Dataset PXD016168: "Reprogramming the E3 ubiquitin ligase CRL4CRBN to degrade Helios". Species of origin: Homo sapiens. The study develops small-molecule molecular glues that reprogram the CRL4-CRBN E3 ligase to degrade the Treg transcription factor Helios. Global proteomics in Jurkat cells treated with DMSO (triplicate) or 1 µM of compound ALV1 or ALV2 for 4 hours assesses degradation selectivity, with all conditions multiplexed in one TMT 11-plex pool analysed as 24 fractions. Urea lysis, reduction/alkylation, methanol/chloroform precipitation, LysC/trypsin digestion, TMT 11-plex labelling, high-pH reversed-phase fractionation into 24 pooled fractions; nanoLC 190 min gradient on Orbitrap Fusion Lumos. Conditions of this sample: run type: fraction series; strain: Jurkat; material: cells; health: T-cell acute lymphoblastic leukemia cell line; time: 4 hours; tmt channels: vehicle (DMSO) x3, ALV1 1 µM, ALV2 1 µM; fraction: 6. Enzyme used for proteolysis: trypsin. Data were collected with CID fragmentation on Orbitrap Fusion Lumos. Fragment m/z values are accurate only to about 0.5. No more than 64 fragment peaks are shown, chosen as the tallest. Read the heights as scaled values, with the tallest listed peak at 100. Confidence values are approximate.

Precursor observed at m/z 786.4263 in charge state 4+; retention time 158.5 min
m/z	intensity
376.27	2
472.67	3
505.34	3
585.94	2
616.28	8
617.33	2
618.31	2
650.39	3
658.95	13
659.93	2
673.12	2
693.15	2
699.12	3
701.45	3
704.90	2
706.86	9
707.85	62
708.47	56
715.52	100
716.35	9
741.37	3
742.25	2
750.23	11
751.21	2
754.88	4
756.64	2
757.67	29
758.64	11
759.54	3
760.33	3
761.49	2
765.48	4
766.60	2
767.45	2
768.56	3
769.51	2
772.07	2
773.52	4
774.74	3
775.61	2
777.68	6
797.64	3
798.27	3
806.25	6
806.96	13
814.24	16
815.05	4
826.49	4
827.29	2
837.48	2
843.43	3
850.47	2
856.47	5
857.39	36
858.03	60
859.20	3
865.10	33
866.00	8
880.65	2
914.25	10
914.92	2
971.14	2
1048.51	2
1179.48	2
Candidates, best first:
#1 [TMT6plex]-EQEPIM[Oxidation]DNNISLVPFERPAVIEK[TMT6plex] (confidence 0.99)
PTMs: a TMT 6/10/11-plex tag on the N-terminus, oxidation on M6 and a TMT 6/10/11-plex tag on K23; Calculated monoisotopic mass: 3141.6786 Da; Mass error: -0.8 ppm; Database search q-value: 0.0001; Protein: Zinc finger protein Helios (IKZF2, Q9UKS7); Residues: 246-268; Precursor neutral mass: 3141.676 Da
Peak identities:
ion	m/z
y1	376.27
y2	505.34
y3	618.31
y10^2	707.85
y11^2	757.67
y12^2	814.24
y13^2	857.39
y14^2	914.25
y15^2	971.14
b3	616.28
b5	826.49
b9^2	658.95
b10^2	715.52
b13^2	865.10
b3 isotope	617.33
b5 isotope	827.29